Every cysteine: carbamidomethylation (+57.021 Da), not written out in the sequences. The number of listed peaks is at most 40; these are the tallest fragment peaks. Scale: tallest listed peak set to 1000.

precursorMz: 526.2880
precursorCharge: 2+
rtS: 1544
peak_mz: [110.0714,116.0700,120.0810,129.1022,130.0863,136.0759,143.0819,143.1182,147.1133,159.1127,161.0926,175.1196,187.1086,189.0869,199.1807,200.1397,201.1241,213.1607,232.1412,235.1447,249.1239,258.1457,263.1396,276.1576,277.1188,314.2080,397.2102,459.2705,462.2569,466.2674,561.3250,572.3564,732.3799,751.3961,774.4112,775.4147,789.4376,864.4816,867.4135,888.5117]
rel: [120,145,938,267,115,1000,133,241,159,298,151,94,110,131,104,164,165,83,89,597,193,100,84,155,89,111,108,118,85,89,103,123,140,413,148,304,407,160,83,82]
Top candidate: YVDIVSVEK
ID confidence: high
Molecular formula: C48H78N10O16; Calculated monoisotopic mass: 1050.5597 Da; Precursor mass error: +1.6 ppm; Share of listed intensity explained: 38%; Backbone bonds with an ion: 6 of 8
Peaks accounted for: 129.1022 -> y1-H2O | 130.0863 -> y1-NH3 | 136.0759 -> immonium Y | 147.1133 -> y1 | 235.1447 -> a2 | 258.1457 -> y2-H2O | 263.1396 -> b2 | 276.1576 -> y2 | 462.2569 -> y4 | 561.3250 -> y5 | 789.4376 -> y7 | 888.5117 -> y8

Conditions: Sample conditions: organism: Plasmodium falciparum; strain: NF54; extract: streptavidin pull-down of biotinylated proteins; method: nanoLC-MS/MS Orbitrap Exploris 480 DDA positive mode. Cleavage enzyme: trypsin. Fragmentation used: HCD.